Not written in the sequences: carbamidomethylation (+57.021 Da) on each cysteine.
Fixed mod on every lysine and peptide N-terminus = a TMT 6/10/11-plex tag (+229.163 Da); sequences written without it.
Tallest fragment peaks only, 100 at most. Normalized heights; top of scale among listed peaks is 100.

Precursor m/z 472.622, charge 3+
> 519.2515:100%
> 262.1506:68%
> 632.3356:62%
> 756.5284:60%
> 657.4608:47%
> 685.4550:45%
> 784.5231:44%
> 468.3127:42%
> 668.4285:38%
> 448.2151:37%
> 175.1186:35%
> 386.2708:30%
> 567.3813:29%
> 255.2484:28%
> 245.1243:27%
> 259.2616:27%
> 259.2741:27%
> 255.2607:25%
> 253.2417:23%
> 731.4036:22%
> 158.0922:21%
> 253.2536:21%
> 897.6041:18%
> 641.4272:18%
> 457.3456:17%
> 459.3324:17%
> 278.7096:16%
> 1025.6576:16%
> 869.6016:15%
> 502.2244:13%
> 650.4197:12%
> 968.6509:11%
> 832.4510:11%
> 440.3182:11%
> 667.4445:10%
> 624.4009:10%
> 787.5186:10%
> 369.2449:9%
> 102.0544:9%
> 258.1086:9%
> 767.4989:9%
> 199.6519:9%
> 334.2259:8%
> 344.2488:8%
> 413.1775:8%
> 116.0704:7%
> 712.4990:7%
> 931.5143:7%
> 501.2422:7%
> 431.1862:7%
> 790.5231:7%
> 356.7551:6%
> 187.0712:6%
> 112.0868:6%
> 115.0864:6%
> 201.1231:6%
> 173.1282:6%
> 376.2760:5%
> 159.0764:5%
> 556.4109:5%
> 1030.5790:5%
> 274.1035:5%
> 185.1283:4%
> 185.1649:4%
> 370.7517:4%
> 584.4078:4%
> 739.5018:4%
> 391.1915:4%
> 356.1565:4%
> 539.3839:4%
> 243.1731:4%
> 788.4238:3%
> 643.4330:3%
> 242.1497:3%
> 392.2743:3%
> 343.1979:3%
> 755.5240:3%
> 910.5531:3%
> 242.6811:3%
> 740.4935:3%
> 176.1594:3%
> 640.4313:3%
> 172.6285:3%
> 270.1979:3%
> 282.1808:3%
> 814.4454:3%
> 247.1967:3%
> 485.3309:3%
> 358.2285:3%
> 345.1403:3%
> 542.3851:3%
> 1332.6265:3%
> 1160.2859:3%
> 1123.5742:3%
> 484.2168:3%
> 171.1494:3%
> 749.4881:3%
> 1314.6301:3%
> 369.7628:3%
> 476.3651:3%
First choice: RVVTVIAGESR
Match probability: 99%
Runners-up: none close
Modified residues: only the fixed ones
Elemental formula: C58[13C]4H111N18[15N]O18
Protein match: Vitellogenin (MGAL_10B083961, A0A8B6F3S5)
Taxon: Mytilus galloprovincialis
Order not fixed by the main ion series: none
Peak labels:
- y5, 519.2515
- y2, 262.1506
- y6, 632.3356
- a5, 756.5284
- a4, 657.4608
- b4, 685.4550
- b5, 784.5231
- b2-NH3, 468.3127
- b4-NH3, 668.4285
- y4, 448.2151
- y1, 175.1186
- b1, 386.2708
- b3-NH3, 567.3813
- y2-NH3, 245.1243
- y7, 731.4036
- y1-NH3, 158.0922
- b6, 897.6041
- a2, 457.3456
- b8, 1025.6576
- y5-NH3, 502.2244
- b7, 968.6509
- y8, 832.4510
- b4-H2O, 667.4445
- immonium E, 102.0544
- AGE internal, 258.1086
- b5-NH3, 767.4989
- b4-H2O^2, 334.2259
- y9, 931.5143
- y5-H2O, 501.2422
- y4-NH3, 431.1862
- GE internal, 187.0712
- immonium R-NH3, 112.0868
- VT internal, 201.1231
- VT-CO internal, 173.1282
- GE-CO internal, 159.0764
- a3, 556.4109
- y10, 1030.5790
- GES internal, 274.1035
- IA internal, 185.1283
- b3, 584.4078
- y3, 391.1915
- b2^2, 243.1731
- IAG internal, 242.1497
- y8-H2O, 814.4454
- AGES internal, 345.1403

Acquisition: Sample species: Mytilus galloprovincialis. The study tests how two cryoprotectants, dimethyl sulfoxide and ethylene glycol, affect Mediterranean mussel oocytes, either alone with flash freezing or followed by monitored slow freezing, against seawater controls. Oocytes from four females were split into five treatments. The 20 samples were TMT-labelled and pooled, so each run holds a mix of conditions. Conditions of this sample: material: oocytes; multiplexed conditions: seawater control, DMSO 1.5 M, ethylene glycol 1.5 M, each cryoprotectant with flash freezing or monitored slow freezing; fraction: 6. The proteins had been digested by trypsin. The instrument in this experiment was LTQ Orbitrap Elite.